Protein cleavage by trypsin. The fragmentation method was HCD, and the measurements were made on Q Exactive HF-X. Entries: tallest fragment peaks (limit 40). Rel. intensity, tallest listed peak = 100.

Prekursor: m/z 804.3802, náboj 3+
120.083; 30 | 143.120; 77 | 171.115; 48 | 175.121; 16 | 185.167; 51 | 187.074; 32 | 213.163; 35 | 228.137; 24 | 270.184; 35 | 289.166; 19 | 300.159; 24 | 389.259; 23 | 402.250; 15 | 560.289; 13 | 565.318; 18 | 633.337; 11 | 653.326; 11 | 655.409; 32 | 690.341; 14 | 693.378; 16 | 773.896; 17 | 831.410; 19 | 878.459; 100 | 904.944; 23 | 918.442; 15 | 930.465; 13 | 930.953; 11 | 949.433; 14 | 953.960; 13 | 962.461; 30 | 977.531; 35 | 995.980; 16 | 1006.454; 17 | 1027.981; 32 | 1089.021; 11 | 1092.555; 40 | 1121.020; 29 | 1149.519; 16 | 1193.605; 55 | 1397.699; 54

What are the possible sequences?
GLGEMDFDQLADTTM(+15.99)DPINRR
Conf.: secure

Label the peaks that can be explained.
120.083 (imm F) | 143.120 (a2) | 171.115 (b2) | 175.121 (y1) | 228.137 (b3) | 300.159 (LGE internal) | 560.289 (y9²⁺) | 653.326 (y11²⁺) | 655.409 (y5) | 773.896 (y13²⁺) | 831.410 (y14²⁺) | 904.944 (y15²⁺) | 930.465 (y16-CH4SO²⁺) | 962.461 (y16²⁺) | 995.980 (y17-CH4SO²⁺) | 1027.981 (y17²⁺) | 1089.021 (y19-CH4SO²⁺) | 1121.020 (y19²⁺)

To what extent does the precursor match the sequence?
The computed m/z is 804.3704; the error is therefore +12.2 ppm.

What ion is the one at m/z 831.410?
Ion: y14²⁺. m/z: 831.410. Corresponds to the last 14 residues (DQLADTTMDPINRR), charge 2+.

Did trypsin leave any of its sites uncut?
It contains 1, located after R20.

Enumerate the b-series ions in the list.
b2 and b3.